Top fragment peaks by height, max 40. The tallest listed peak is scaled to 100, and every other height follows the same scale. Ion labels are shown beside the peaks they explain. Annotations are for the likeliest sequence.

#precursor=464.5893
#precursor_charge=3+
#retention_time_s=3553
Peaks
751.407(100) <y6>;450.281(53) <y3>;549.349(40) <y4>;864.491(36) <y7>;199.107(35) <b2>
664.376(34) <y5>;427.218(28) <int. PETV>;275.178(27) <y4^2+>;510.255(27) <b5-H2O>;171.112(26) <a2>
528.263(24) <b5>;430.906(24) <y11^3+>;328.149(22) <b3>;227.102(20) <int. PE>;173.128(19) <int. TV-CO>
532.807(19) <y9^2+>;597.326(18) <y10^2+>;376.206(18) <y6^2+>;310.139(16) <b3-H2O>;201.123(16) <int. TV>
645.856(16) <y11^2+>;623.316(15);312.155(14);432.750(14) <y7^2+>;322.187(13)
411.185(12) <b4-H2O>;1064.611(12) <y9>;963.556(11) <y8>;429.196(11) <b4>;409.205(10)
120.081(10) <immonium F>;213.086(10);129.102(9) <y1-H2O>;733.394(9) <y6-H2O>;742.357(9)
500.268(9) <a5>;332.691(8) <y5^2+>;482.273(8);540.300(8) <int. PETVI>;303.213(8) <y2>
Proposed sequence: TPETVISDVFRK
Conf.: confident, 99%
PTMs: none | Chemical formula: C62H102N16O20 | Monoisotopic mass: 1390.7456 Da | Matched intensity: 90% | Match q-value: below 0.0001 | Protein: Uncharacterized protein (A0A7M7Q3P4) | Residues: 629-640

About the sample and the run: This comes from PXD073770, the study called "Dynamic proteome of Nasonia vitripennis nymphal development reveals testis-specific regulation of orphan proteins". Species: Nasonia vitripennis. Proteins were digested with trypsin. Instrument for these spectra: Q Exactive HF.